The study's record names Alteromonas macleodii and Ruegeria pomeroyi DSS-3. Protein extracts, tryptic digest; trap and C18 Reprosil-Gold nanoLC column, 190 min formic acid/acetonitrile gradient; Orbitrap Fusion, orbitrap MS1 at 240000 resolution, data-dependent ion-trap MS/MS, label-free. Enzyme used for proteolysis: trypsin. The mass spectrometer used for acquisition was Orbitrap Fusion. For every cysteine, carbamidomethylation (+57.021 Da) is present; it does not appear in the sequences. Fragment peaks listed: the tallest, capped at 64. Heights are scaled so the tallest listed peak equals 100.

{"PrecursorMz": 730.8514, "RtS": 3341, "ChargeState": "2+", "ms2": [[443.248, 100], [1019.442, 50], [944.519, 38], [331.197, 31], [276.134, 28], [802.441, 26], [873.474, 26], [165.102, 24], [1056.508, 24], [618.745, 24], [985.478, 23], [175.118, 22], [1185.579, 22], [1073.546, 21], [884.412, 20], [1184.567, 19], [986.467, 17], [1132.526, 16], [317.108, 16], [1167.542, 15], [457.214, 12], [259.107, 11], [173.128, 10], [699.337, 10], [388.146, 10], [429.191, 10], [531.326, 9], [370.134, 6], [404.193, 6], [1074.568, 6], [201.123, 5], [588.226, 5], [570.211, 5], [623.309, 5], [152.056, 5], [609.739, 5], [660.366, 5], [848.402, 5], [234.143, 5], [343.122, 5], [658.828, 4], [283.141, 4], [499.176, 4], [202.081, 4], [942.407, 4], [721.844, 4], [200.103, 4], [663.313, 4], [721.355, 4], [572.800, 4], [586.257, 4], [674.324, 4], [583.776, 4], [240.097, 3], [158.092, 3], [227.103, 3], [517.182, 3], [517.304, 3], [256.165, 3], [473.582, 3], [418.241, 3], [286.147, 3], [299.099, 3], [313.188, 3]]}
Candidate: SGGDAEAAAAELRDK (confidence 99%)
Theoretical neutral mass: 1459.6903 Da | Precursor error: -1.4 ppm | Intensity explained: 25% | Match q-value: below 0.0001 | From protein: Quaternary amine transport ATP-binding protein (SPO1132, Q5LUC2) | Species: Ruegeria pomeroyi | Observed mass: 1459.688 Da | Stretches of unproven order: S1-G2, R13-K15
Fragment assignments: 202.08 = b3 | 299.10 = b4-H2O | 317.11 = b4 | 370.13 = b5-H2O | 388.15 = b5 | 418.24 = y3 | 499.18 = b6-H2O | 517.18 = b6 | 531.33 = y4 | 570.21 = b7-H2O | 572.80 = y11++ | 588.23 = b7 | 658.83 = y13++ | 660.37 = y5 | 721.84 = precursor-H2O++ | 802.44 = y7 | 873.47 = y8 | 944.52 = y9 | 1073.55 = y10